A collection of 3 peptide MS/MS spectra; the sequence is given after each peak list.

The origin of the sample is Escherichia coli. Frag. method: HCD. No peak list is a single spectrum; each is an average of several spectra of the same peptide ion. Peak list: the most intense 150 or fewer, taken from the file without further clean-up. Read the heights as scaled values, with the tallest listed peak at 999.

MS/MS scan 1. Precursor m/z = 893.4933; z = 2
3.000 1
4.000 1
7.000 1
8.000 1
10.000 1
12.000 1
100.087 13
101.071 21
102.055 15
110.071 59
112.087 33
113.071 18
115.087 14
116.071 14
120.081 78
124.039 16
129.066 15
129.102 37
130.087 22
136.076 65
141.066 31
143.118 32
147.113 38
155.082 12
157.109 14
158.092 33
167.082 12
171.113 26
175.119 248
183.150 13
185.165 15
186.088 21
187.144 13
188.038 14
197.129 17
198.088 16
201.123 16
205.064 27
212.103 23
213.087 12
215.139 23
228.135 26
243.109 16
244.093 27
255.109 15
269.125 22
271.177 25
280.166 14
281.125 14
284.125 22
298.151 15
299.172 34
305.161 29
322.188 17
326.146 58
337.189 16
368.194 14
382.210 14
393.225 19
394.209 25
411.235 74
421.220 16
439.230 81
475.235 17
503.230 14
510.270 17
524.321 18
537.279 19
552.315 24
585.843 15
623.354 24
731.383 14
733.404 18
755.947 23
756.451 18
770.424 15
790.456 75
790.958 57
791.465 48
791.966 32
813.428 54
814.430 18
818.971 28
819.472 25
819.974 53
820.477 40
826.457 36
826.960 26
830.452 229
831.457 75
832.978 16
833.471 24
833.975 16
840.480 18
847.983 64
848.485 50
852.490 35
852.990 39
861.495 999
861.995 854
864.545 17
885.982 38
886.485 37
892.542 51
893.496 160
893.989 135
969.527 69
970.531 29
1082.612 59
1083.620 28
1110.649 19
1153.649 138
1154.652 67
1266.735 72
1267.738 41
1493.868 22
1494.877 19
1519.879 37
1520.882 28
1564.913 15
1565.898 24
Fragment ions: 175.119 y1 +R; 322.188 y2 +F; 393.225 y3 +A; 537.279 y5 +GS; 733.404 y7 +PV; 830.452 y8 +P; 585.843 y11 2+ +AIR; 755.947 y15 2+; 205.064 b2 +GM(+15.99); 503.230 b6; 157.109 y1-H2O; 158.092 y1-NH3; 305.161 y2-NH3; 813.428 y8-NH3; 969.527 y9-NH3; 1082.612 y10-NH3; 1153.649 y11-NH3; 1266.735 y12-NH3; 1493.868 y15-NH3; 141.066 b2-CH4SO; 212.103 b3-CH4SO; 269.125 b4-CH4SO; 326.146 b5-CH4SO; 439.230 b6-CH4SO; 552.315 b7-CH4SO; 623.354 b8-CH4SO; 892.542 b10-CH4SO; 475.235 a6; 861.495 p-CH4SO 2+; 893.496 p 2+; 186.088 internal AGG; 228.135 internal GGL; 299.172 internal AGGL; 112.087 R-NH3 immonium; 120.081 F immonium; 756.451 y15 2+ isotope; 814.430 y8-NH3 isotope; 831.457 y8 isotope; 861.995 p-CH4SO 2+ isotope; 893.989 p 2+ isotope; 970.531 y9-NH3 isotope; 1083.620 y10-NH3 isotope; 1154.652 y11-NH3 isotope; 1267.738 y12-NH3 isotope; 1494.877 y15-NH3 isotope
Ranking:
#1 GM(+15.99)AGGLIAIRPPVGSAFR - 0.99
Intensity explained: 69%; Bonds covered: 10 of 17; Protein match: Glutamate synthase [NADPH] large chain (gltB, P09831); Order not shown by the fragments: G1-M2, G4-L6, A8-R10, P12-V13, G14-S15

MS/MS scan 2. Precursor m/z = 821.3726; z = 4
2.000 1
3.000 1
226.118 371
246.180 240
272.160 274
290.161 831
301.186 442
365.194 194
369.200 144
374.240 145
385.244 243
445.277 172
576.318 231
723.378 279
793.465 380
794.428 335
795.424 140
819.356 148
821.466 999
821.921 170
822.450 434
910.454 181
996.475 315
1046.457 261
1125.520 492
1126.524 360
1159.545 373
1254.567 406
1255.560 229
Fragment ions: 246.180 y2 +VK; 374.240 y3 +Q; 445.277 y4 +A; 576.318 y5 +M; 723.378 y6 +F; 794.428 y7 +A; 996.475 y9 +SD; 1125.520 y10 +E; 1254.567 y11 +E; 365.194 b4; 290.161 b3-H2O; 819.356 b14-H2O 2+; 795.424 y7 isotope; 1126.524 y10 isotope; 1255.560 y11 isotope
Ranking:
#1 GIHGLYC(+57.02)VHC(+57.02)EESIMNKEESDAFMAQVK - 0.90
Intensity explained: 51%; Bonds covered: 10 of 27; Protein match: Antitoxin MqsA (mqsA, Q46864); Order not shown by the fragments: G1-G4, L5-K17, S20-D21, V27-K28

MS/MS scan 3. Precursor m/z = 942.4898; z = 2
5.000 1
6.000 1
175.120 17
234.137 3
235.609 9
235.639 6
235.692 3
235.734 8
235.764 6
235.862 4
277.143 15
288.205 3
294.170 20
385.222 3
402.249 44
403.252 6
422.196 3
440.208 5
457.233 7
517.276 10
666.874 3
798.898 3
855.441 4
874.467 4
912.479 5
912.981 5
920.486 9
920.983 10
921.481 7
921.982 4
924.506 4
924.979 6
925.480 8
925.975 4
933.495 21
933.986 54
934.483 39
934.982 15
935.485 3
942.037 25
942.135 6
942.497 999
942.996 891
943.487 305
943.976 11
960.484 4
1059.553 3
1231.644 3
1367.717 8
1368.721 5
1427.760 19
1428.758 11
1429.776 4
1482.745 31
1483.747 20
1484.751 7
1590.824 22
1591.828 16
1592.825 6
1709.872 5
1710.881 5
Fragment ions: 175.120 y1 +R; 288.205 y2 +L; 402.249 y3 +N; 517.276 y4 +D; 960.484 y9; 1059.553 y10 +V; 1231.644 y12 +TA; 1427.760 y14 +PV; 1590.824 y15 +Y; 294.170 b2 +HR; 457.233 b3 +Y; 924.506 b8; 1367.717 b13; 1482.745 b14 +D; 798.898 b15 2+ +N; 1709.872 b16 +L; 855.441 b16 2+; 385.222 y3-NH3; 277.143 b2-NH3; 440.208 b3-NH3; 933.495 p-H2O 2+; 933.986 p-NH3 2+; 942.497 p 2+; 403.252 y3 isotope; 934.483 p-NH3 2+ isotope; 934.982 p-NH3 2+ 2nd isotope; 935.485 p-NH3 2+ 3rd isotope; 942.996 p 2+ isotope; 943.487 p 2+ 2nd isotope; 943.976 p 2+ 3rd isotope; 1368.721 b13 isotope; 1428.758 y14 isotope; 1429.776 y14 2nd isotope; 1483.747 b14 isotope; 1484.751 b14 2nd isotope; 1591.828 y15 isotope; 1592.825 y15 2nd isotope; 1710.881 b16 isotope
Ranking:
#1 HRYPVTAVGSVAEDNLR - 0.99
Intensity explained: 95%; Bonds covered: 9 of 16; Protein match: PTS system glucitol/sorbitol-specific EIIA component (srlB, P05706); Order not shown by the fragments: H1-R2, P4-V5, T6-A7, G9-E13